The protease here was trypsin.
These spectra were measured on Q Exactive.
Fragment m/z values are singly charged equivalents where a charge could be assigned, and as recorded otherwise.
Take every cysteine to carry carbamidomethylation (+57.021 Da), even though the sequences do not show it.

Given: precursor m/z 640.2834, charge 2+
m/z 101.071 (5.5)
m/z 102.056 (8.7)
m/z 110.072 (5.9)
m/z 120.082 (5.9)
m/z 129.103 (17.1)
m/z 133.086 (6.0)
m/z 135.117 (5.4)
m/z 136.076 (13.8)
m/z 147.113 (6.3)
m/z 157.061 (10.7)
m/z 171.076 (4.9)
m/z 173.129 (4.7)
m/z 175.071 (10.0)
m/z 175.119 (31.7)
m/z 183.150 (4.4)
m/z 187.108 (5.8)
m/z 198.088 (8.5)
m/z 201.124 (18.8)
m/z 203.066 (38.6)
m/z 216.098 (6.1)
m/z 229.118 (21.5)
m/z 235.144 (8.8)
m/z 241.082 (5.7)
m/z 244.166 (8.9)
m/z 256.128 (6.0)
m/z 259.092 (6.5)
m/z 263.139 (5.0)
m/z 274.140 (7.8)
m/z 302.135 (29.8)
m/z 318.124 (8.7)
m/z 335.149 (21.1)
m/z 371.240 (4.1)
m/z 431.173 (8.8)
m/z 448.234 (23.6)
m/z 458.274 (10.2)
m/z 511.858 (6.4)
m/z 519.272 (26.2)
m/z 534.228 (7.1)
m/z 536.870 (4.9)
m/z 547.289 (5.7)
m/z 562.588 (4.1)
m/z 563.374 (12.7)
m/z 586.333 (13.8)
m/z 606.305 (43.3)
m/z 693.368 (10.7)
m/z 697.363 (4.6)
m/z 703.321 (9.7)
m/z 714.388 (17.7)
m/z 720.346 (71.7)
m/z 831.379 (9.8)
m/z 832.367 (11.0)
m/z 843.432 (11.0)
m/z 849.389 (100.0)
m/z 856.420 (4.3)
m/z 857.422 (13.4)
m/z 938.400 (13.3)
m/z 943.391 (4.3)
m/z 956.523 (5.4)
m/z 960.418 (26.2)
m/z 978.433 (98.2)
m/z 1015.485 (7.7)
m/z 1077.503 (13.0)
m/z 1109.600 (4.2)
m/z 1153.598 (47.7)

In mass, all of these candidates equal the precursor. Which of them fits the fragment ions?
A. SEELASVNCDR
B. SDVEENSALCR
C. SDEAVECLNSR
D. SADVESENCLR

The answer is B.

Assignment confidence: 99%
Peak annotations: 175.119 [y1 +R] | 335.149 [y2 +C] | 448.234 [y3 +L] | 519.272 [y4 +A] | 606.305 [y5 +S] | 720.346 [y6 +N] | 849.389 [y7 +E] | 978.433 [y8 +E] | 1077.503 [y9 +V] | 203.066 [b2 +SD] | 302.135 [b3 +V] | 431.173 [b4 +E] | 318.124 [y2-NH3] | 703.321 [y6-NH3] | 831.379 [y7-H2O] | 832.367 [y7-NH3] | 960.418 [y8-H2O] | 175.071 [a2] | 274.140 [a3] | 201.124 [int. VE-CO] | 229.118 [int. VE] | 241.082 [int. EE-H2O] | 259.092 [int. EE] | 102.056 [immonium E]